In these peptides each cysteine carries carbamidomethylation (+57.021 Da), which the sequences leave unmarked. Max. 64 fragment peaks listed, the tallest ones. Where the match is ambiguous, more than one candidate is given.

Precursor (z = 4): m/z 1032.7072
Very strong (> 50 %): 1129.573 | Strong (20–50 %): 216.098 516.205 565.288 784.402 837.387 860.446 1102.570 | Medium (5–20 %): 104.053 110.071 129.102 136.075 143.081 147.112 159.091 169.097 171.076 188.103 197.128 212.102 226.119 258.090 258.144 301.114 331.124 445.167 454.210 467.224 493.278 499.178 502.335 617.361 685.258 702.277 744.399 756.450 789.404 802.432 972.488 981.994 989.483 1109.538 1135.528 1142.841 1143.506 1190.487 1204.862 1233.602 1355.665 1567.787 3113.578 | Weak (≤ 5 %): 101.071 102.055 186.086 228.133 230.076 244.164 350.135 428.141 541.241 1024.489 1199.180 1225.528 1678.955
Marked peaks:
102.055  Imm-E
104.053  Imm-M
110.071  Imm-H
129.102  y(1)-18
136.075  Imm-Y
147.112  y(1)
159.091  Imm-W
186.086  int(NA)
188.103  a(2)
216.098  b(2)
228.133  int(NL)
230.076  int(DN)
301.114  int(DNA)
331.124  b(3)
428.141  b(4)-17
445.167  b(4)
499.178  b(5)-17
502.335  y(5)
516.205  b(5)
617.361  y(6)
685.258  b(6)-17
702.277  b(6)
789.404  y(8)
860.446  y(9)
989.483  y(10)
1102.570  y(11)
1233.602  y(12)
Candidate: NTDNAWMETEAVNYHDETGEIMDNLMLEAGDDAGKVK isolated at M+1
Assignment confidence: 0.85
Could also be: -
Mods: none | Calculated mass: 4125.7878 Da | Matched intensity: 48% | Backbone bonds with an ion: 13 of 36 | From protein: ADP-ribose pyrophosphatase, mitochondrial (NUDT9, Q9BW91) | Position in protein: 274-310 | Neutral mass: 4126.800 Da (M+1 peak)

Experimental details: The sample under study is from Homo sapiens. Sample details: method: strong cation exchange fractionation; extract: strong cation exchange peptide fraction; fraction: SCX fraction 4. Digestion: trypsin. MS/MS fragmentation: HCD.